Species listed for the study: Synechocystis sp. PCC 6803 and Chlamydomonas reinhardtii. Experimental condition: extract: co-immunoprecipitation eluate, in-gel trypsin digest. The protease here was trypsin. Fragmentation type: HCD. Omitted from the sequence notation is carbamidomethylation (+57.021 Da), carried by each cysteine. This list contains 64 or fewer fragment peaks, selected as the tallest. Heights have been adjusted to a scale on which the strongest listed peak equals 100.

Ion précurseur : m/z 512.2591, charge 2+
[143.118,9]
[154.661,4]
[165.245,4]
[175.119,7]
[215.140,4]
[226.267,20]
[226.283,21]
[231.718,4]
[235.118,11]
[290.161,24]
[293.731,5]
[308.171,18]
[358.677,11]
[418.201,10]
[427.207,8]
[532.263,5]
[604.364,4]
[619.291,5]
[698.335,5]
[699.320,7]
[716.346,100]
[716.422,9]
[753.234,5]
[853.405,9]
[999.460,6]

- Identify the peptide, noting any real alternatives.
  GIHPSHYGR (0.99)

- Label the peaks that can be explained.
  a(2)+ (143.118), y(1)+ (175.119), int(HP) (235.118), b(3)-H2O+ (290.161), b(3)+ (308.171), y(6)++ (358.677), y(7)-H2O++ (418.201), y(7)++ (427.207), y(4)+ (532.263), y(5)+ (619.291), y(6)-H2O+ (698.335), y(6)-NH3+ (699.320), y(6)+ (716.346), y(7)+ (853.405)

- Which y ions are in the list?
  y1, y4, y5, y6 and y7.

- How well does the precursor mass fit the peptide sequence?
  -0.9 ppm, based on a calculated m/z of 512.2596.

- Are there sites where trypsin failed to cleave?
  No site was missed.

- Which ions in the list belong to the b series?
  b3.